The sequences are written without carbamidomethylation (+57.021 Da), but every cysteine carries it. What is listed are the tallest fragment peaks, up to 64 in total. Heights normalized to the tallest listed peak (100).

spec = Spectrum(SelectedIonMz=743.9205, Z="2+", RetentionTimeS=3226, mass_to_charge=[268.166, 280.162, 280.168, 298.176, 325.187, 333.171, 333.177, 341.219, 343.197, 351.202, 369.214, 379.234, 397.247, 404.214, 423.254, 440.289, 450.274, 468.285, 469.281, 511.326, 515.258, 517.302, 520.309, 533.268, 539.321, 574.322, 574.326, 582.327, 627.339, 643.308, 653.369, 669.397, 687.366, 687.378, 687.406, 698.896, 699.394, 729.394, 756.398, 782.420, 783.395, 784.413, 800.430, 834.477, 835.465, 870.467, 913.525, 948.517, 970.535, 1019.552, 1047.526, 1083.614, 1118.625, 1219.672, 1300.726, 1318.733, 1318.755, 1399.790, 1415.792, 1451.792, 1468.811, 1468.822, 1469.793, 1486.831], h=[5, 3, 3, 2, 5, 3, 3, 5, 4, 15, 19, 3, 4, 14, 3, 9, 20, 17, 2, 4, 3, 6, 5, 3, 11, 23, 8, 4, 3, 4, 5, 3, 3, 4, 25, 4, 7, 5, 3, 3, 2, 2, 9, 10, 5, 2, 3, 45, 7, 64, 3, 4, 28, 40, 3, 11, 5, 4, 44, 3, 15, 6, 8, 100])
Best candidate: APVTVANFIGLAEGK (high)
Modifications: none
Elemental formula: C68H111N17O20
Precursor mass error: +4.9 ppm
Intensity explained: 83%
Backbone bonds with an ion: 12 of 14
Residues the ladder does not order: E13-K15
Matched peaks: [(268.17, "b3"), (280.17, "int PVT-H2O"), (298.18, "int PVT"), (333.18, "y3"), (341.22, "a4"), (351.20, "b4-H2O"), (369.21, "b4"), (397.25, "int PVTV"), (404.21, "y4"), (440.29, "a5"), (450.27, "b5-H2O"), (468.29, "b5"), (511.33, "a6"), (517.30, "y5"), (539.32, "b6"), (574.32, "y6"), (582.33, "int PVTVAN"), (653.37, "b7"), (669.40, "y7-H2O"), (687.41, "y7"), (699.39, "y14-H2O²⁺"), (782.42, "b8-H2O"), (783.40, "b8-NH3"), (800.43, "b8"), (834.48, "y8"), (913.53, "b9"), (948.52, "y9"), (970.54, "b10"), (1019.55, "y10"), (1083.61, "b11"), (1118.63, "y11"), (1219.67, "y12"), (1300.73, "y13-H2O"), (1318.73, "y13"), (1415.79, "y14"), (1486.83, "precursor")]

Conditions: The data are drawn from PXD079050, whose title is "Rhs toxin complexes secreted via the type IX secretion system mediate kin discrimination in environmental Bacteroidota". Sample origin: Chryseobacterium nematophagum. Digestion was done with trypsin. Data were collected on timsTOF HT.